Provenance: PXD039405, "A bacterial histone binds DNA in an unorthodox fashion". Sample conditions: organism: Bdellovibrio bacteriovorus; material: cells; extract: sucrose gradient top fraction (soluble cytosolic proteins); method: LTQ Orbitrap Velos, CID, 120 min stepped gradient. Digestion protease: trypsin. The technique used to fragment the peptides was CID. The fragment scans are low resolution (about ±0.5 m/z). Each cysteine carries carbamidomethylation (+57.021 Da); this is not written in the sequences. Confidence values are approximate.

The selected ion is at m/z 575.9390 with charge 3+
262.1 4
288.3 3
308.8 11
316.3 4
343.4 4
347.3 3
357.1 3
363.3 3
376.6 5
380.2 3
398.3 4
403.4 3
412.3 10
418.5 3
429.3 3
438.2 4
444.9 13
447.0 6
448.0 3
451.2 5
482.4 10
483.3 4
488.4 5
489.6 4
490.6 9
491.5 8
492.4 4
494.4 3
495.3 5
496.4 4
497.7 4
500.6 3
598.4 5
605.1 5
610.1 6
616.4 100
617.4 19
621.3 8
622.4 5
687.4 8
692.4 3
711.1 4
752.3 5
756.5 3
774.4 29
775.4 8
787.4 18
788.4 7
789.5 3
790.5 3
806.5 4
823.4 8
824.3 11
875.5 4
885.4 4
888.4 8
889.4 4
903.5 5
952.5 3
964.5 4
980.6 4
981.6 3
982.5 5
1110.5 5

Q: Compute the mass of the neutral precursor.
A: A neutral mass of 1724.795 Da follows from (m/z − 1.00728) × 3.

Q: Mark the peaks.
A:
347.3 y3 +AEK
616.4 y6 +PTA
308.8 y6++
687.4 y7 +A
774.4 y8 +S
903.5 y9 +E
692.4 y13++
752.3 b6
823.4 b7 +A
412.3 b7++
952.5 b8 +E
1110.5 b10 +SA
598.4 y6-H2O
617.4 y6 iso1
775.4 y8 iso1

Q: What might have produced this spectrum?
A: KITDM[+15.9949]M[+15.9949]AESAPTAAEK
Chance of being right: 0.99
Other contenders: none found